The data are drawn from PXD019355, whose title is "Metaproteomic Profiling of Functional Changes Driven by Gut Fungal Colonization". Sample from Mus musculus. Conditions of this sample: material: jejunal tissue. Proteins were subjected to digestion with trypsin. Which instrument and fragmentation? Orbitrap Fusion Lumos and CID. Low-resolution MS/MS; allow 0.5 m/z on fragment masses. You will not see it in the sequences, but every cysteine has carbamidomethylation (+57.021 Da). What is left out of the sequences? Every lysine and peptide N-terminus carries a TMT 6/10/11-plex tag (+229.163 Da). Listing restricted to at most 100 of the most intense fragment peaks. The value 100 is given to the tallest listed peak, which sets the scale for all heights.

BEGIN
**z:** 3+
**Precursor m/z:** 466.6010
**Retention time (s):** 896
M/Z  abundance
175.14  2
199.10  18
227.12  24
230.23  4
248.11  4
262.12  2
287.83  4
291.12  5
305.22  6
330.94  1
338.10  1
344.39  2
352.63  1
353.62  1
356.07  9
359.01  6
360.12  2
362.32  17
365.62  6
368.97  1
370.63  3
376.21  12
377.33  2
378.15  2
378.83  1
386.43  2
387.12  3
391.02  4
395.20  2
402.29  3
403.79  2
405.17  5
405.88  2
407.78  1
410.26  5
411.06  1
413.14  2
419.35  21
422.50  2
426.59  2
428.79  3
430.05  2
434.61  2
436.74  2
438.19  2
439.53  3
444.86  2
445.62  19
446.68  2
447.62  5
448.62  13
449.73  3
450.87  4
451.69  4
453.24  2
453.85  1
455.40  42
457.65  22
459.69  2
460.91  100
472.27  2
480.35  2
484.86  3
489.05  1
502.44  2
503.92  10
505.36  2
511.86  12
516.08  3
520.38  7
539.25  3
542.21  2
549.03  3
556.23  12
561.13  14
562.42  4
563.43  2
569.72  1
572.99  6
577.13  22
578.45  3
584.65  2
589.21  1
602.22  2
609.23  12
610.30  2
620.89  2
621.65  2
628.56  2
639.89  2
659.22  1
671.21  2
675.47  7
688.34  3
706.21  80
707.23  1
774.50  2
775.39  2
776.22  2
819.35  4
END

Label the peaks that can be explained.
precursor-H2O+++	460.91
b5++	419.35
b4++	362.32
y3	561.13
b7++	511.86
b3	609.23
y1	376.21
b6++	447.62
b3 M+1	610.30
y5++	395.20
b2	472.27
y1 M+1	377.33

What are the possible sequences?
1. ELHNNGQK [99%]